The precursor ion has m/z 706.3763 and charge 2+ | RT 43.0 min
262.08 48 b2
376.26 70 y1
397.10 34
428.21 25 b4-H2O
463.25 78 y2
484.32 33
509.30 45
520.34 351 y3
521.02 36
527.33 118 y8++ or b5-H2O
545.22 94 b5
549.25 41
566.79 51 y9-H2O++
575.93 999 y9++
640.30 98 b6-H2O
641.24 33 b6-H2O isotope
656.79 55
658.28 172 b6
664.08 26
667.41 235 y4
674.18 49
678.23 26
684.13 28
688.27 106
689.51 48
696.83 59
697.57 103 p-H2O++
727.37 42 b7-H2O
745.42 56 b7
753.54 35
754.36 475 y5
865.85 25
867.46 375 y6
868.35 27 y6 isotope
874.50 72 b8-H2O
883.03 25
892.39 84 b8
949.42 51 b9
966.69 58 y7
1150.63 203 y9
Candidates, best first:
#1 C[Carbamidomethyl]TPSVISFGSK[TMT6plex], probability 99%
Modifications: carbamidomethylation on C1 and a TMT 6/10/11-plex tag on K11; Chemical formula: C59[13C]4H103N14[15N]O19S; Theoretical neutral mass: 1410.7380 Da; Mass error: +0.0 ppm; Precursor neutral mass: 1410.738 Da; Order not fixed by the main ion series: C1-T2, P3-S4

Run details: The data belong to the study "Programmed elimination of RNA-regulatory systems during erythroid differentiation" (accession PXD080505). Species in the dataset: Homo sapiens and Mus musculus. Sample conditions: material: sorted blood reticulocytes; method: TMT multiplexed, SPS-MS3 with FAIMS; fraction: BPRP fraction 06. Digestion protease: trypsin. Ions fragmented via CID. Fragment tolerance: 0.5 m/z.